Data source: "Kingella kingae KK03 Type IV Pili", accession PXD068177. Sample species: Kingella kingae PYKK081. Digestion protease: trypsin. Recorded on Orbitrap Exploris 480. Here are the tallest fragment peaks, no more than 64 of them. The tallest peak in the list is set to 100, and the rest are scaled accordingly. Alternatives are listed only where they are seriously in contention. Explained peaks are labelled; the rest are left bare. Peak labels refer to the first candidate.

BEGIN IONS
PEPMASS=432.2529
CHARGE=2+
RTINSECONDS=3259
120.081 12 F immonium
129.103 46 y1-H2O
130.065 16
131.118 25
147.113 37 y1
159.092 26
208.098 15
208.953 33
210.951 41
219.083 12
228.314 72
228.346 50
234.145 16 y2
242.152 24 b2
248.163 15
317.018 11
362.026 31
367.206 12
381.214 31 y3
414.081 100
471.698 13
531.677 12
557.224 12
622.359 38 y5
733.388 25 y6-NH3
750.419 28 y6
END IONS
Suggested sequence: IQLQFSK
Posterior probability: 0.99
Alternative assignments: none found
Mods: none; Calculated monoisotopic mass: 862.4913 Da; Mass error: -0.0 ppm; Share of listed intensity explained: 34%; Cleavages seen: 5 of 6; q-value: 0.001; Protein match: PilF (pilF, B6SE71); Species: Kingella kingae; Observed mass: 862.491 Da